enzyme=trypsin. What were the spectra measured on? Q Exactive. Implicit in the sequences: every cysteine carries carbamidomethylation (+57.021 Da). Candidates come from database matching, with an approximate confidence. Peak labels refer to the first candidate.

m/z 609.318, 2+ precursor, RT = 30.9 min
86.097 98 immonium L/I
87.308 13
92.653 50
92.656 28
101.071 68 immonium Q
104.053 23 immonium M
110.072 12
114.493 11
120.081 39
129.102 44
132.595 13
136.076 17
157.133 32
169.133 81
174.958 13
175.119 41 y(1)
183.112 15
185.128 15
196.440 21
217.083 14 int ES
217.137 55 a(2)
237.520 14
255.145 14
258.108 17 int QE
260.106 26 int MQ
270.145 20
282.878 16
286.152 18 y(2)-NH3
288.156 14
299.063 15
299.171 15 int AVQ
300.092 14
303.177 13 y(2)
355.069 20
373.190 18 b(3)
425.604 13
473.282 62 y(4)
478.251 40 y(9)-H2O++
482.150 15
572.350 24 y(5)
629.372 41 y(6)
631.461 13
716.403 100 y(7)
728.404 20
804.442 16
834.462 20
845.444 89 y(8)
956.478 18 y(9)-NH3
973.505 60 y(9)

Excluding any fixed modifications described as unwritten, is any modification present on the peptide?
No modifications to list.

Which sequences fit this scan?
LMQESGVAVQR
Certainty: confident, 99%

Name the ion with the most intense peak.
m/z 716.403 is y(7): the last 7 residues (SGVAVQR), charge 1+.

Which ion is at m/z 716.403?
m/z 716.403 is due to y(7), that is, the last 7 residues (SGVAVQR), charge 1+.

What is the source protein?
Succinate--CoA ligase [GDP-forming] subunit beta, mitochondrial (SUCLG2, A0A671V0Y0), residues 70 to 80.